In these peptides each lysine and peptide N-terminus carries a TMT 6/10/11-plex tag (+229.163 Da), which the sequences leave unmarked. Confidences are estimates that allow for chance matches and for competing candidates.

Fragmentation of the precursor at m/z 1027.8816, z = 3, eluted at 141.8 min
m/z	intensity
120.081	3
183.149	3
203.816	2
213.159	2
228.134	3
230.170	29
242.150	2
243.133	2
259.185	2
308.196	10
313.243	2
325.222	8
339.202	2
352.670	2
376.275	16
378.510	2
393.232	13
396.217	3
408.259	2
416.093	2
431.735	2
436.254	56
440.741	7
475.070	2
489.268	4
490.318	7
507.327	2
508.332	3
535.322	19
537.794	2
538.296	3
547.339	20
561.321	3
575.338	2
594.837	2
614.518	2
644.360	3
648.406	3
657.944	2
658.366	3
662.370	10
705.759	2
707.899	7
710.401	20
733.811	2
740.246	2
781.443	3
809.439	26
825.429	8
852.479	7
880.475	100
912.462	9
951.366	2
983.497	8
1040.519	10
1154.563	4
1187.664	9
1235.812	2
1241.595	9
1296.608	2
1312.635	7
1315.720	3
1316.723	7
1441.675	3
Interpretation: YPATFAPPLQVLIEASNGASDYGNK (confidence 99%)
Monoisotopic mass: 3080.6224 Da
Mass error: +0.2 ppm
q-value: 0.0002
Order not shown by the fragments: P2-A3, P7-L9, V11-I13
Annotation:
mz,ion
376.275,y1
490.318,y2
547.339,y3
710.401,y4
825.429,y5
912.462,y6
983.497,y7
1040.519,y8
1154.563,y9
1241.595,y10
1312.635,y11
1441.675,y12
393.232,b1
561.321,b3
662.370,b4
809.439,b5
880.475,b6
1187.664,b9
1315.720,b10
644.360,b4-H2O
781.443,a5
852.479,a6
213.159,internal-VL
228.134,internal-QV
242.150,internal-LQ
243.133,internal-IE
308.196,internal-PPL
339.202,internal-PLQ
436.254,internal-PPLQ
535.322,internal-PPLQV
648.406,internal-PPLQVL
120.081,immonium F
230.170,whole tag

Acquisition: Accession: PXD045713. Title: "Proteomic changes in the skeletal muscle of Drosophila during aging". Material from Drosophila melanogaster was analysed. Protease for the digest: trypsin. Mass spectrometer: Orbitrap Fusion. Fragmentation method: HCD.